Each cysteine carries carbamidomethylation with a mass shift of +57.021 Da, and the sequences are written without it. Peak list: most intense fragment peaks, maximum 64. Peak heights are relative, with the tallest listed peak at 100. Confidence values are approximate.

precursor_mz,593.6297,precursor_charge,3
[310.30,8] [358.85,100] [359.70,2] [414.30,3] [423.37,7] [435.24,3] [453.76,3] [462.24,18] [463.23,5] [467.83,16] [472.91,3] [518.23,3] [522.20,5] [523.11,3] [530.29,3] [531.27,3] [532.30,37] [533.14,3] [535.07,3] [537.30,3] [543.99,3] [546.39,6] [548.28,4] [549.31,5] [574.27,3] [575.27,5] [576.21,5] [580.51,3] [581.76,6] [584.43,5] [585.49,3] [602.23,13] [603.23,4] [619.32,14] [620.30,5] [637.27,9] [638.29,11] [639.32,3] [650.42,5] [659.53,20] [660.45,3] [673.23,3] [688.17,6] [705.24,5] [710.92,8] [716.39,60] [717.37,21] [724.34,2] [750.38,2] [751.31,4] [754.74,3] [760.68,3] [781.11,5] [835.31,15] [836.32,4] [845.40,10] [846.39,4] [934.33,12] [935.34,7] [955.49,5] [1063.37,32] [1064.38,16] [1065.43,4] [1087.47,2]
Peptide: AFDQPEFVEPPSFLR
Estimated probability: 0.99
Formula: C84H119N19O24 | Calculated mass: 1777.8675 Da | Precursor error: -0.1 ppm | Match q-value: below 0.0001 | Measured neutral mass: 1777.867 Da
Ion assignments:
m/z 435.24: y3
m/z 522.20: y4
m/z 619.32: y5
m/z 716.39: y6
m/z 358.85: y6^2
m/z 845.40: y7
m/z 423.37: y7^2
m/z 472.91: y8^2
m/z 546.39: y9^2
m/z 659.53: y11^2
m/z 462.24: b4
m/z 688.17: b6
m/z 835.31: b7
m/z 934.33: b8
m/z 467.83: b8^2
m/z 1063.37: b9
m/z 532.30: b9^2
m/z 463.23: b4 iso1
m/z 717.37: y6 iso1
m/z 836.32: b7 iso1
m/z 846.39: y7 iso1
m/z 935.34: b8 iso1
m/z 1064.38: b9 iso1

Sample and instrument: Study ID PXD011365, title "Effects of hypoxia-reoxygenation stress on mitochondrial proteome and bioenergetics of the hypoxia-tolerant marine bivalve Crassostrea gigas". Sample: Magallana gigas. Sample conditions: material: gill mitochondria; extract: phosphoprotein-enriched mitochondrial proteins. The proteins were cleaved with trypsin. The fragment scans are low resolution (about ±0.5 m/z).